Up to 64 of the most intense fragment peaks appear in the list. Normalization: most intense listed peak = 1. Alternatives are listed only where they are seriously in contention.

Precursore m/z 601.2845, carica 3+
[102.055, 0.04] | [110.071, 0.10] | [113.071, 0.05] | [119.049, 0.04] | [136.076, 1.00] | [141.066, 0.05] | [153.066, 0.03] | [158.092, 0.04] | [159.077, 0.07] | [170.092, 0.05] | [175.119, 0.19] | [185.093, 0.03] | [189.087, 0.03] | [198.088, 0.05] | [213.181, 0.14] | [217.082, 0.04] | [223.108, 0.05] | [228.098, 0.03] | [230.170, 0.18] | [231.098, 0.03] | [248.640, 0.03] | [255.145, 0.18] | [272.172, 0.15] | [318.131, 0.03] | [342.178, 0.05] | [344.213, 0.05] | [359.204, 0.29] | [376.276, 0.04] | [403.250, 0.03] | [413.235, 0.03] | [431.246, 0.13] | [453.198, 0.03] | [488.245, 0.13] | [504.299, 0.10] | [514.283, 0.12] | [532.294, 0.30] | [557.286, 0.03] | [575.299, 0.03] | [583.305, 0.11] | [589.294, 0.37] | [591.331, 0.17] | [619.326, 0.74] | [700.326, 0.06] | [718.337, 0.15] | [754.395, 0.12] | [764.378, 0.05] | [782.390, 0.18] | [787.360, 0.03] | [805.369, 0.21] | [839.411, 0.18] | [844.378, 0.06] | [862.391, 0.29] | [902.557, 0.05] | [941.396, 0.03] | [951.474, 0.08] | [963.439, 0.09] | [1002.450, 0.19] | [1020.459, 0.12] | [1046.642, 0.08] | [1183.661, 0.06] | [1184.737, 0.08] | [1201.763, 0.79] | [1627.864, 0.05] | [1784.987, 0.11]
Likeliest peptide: (tmt)-GGSTSYGTGSETESPR, probability 0.99
Chemical formula: C70[13C]4H117N20[15N]O31
Calculated monoisotopic mass: 1800.8329 Da
Precursor mass error: -0.7 ppm
Cleavages seen: 14 of 15
From protein: Fibrinogen alpha chain (FGA, P02671)
Residues whose order the peaks leave open: G1-G2
Peak identities:
102.055,Imm-E
136.076,Imm-Y
141.066,int. GT-18
158.092,y_1-17
159.077,int. GT
175.119,y_1
185.093,int. SP
189.087,int. ST
217.082,int. SE
230.170,intact tag
231.098,int. ET
255.145,y_2-17
272.172,y_2
318.131,int. SET
342.178,y_3-17
344.213,b_2
359.204,y_3
403.250,a_3
413.235,b_3-18
431.246,b_3
488.245,y_4
504.299,a_4
514.283,b_4-18
532.294,b_4
589.294,y_5
591.331,a_5
619.326,b_5
700.326,y_6-18
718.337,y_6
754.395,a_6
764.378,b_6-18
782.390,b_6
787.360,y_7-18
805.369,y_7
839.411,b_7
844.378,y_8-18
862.391,y_8
963.439,y_9
1002.450,y_10-18
1020.459,y_10

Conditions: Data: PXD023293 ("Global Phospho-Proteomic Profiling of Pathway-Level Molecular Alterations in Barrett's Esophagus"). Species: Homo sapiens. Experimental condition: material: esophageal biopsy; multiplexed: Barrett's esophagus, paired adjacent normal and non-Barrett's control biopsies. The sample was digested using trypsin. The peptides were measured on Q Exactive HF-X. These are deconvoluted peaks, so an ion of higher charge, the precursor included, can appear at its 1+ m/z.